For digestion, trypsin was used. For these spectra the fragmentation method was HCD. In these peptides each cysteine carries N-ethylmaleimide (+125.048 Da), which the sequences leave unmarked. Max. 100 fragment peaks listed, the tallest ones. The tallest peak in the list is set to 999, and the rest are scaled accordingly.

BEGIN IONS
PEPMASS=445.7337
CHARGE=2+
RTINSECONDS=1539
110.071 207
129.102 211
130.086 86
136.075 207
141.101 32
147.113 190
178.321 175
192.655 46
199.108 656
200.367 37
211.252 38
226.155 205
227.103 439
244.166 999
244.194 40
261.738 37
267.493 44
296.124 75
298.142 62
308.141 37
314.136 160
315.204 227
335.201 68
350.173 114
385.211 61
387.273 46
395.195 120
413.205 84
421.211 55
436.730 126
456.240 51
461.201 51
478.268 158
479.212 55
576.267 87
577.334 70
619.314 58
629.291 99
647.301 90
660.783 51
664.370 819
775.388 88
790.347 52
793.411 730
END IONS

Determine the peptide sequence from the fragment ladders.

For precursor m/z 445.7337 and charge 2+: neutral mass 889.453 Da.

Series: y; read from: C-terminus; start: water plus a proton (19.018):
y1 147.113: +128.095 = K
y2 244.166: +97.053 = P
y3 315.204: +71.038 = A
y4 478.268: +163.064 = Y
y5 577.334: +99.066 = V
y6 664.370: +87.036 = S
y7 793.411: +129.041 = E
Final y -> MH+: 97.05 = P

With a proton (1.007) as the starting point, the b ladder from the N-terminus reads:
b2 227.103: +226.096 = possibly E + P
b3 314.136: +87.033 = S
b4 413.205: +99.069 = V
b5 576.267: +163.062 = Y
b6 647.301: +71.034 = A
Last b ion to whole peptide (MH+, less water): 225.15 = possibly K + P

The match is the peptide PESVYAPK. Its calculated mass is 889.455 Da.

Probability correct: 0.99
Annotated peaks:
y1-H2O	129.102
y1-NH3	130.086
Y immonium	136.075
y1	147.113
a2	199.108
y2-H2O	226.155
b2	227.103
y2	244.166
b3-H2O	296.124
b3	314.136
y3	315.204
internal SVY	350.173
a4	385.211
b4-H2O	395.195
b4	413.205
internal SVYA	421.211
precursor-H2O++	436.730
y4	478.268
internal ESVY	479.212
b5	576.267
y5	577.334
a6	619.314
b6-H2O	629.291
b6	647.301
y6	664.370
y7-H2O	775.388
y7	793.411